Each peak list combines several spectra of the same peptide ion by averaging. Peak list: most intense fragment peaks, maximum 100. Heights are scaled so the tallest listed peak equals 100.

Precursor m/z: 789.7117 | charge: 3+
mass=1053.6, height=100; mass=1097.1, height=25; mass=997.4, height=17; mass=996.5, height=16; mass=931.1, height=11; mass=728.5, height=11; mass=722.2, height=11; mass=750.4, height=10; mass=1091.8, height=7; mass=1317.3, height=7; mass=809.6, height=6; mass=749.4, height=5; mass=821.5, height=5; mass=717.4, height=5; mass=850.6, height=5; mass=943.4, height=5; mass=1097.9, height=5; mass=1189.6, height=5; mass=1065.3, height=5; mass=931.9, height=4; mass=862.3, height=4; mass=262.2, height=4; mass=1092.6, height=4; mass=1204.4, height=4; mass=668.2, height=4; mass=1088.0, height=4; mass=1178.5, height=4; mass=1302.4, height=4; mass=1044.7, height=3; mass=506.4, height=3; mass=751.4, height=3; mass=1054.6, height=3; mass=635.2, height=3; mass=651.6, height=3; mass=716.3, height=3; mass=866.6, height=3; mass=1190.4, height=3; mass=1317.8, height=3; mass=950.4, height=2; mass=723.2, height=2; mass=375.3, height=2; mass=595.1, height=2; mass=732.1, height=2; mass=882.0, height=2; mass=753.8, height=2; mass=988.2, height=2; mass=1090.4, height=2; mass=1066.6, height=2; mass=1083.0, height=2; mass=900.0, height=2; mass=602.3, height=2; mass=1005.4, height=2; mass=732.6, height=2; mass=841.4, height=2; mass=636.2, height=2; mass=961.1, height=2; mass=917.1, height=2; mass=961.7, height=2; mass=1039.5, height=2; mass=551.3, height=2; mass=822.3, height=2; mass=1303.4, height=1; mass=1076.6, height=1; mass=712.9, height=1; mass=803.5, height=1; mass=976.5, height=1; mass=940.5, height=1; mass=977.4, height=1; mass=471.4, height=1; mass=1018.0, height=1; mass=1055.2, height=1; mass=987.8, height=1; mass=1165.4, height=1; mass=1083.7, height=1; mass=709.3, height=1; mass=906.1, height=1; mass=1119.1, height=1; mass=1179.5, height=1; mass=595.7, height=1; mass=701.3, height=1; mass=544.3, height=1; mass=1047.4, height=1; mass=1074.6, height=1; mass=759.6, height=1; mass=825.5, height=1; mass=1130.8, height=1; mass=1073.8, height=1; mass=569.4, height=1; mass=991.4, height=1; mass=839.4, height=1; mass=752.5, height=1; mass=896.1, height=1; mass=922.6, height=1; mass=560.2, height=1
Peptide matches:
- ALPTDAVQM[+15.9949]FVLDEADEMLSR, probability 0.99
Modified residues: oxidation on M9
Formula: C101H163N25O36S2
Calculated mass: 2366.1134 Da
Intensity explained: 56%
Protein match: ATP-dependent RNA helicase eIF4A (tif1, P47943)
Residues: 156-176
Identified fragments:
| m/z | ion |
|---|---|
| 262.2 | y2 |
| 375.3 | y3 |
| 506.4 | y4 |
| 635.2 | y5 |
| 750.4 | y6 |
| 821.5 | y7 |
| 950.4 | y8 |
| 1065.3 | y9 |
| 1178.5 | y10 |
| 850.6 | y14++ |
| 668.2 | b7 |
| 943.4 | b9 |
| 1189.6 | b11 |
| 809.6 | b15++ |
| 931.1 | b17++ |
| 997.4 | b18++ |
| 1053.6 | b19++ |
| 1097.1 | b20++ |
| 1088.0 | b20-H2O++ |
| 636.2 | y5 13C |
| 751.4 | y6 13C |
| 1179.5 | y10 13C |
| 1190.4 | b11 13C |

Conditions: Sample: Schizosaccharomyces pombe. MS2 fragmentation method: CID. Fragment masses are of low resolution, good to about 0.5 m/z.